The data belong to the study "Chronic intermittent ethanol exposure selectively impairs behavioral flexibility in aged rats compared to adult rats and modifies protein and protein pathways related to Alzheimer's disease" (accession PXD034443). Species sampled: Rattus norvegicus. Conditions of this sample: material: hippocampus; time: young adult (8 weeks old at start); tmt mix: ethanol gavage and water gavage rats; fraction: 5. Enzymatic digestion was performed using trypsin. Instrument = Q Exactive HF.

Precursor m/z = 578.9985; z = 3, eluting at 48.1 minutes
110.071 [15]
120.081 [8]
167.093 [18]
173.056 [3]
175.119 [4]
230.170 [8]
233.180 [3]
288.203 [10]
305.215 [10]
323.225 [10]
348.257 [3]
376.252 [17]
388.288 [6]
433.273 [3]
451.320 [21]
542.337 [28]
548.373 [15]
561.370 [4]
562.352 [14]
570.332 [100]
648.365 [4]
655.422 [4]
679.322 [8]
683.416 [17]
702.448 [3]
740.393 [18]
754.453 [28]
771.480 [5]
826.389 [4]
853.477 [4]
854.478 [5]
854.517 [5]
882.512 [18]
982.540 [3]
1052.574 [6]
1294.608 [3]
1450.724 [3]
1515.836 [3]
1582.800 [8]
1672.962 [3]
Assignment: [TMTpro]-AH[Carbamidomethyl]IAQLC[Carbamidomethyl]EK[TMTpro] (75%); none of these (25%)
Precursor neutral mass: 1733.974 Da
Matched peaks: 570.332 b2 | 754.453 b4 | 542.337 a2 | 451.320 y1 | 882.512 b5 | 740.393 y3 | 683.416 b3 | 376.252 b1 | 110.071 H immonium | 562.352 y2-H2O | 305.215 cleaved tag | 1052.574 y6 | 854.517 a5 | 655.422 a3 | 853.477 y4 | 348.257 a1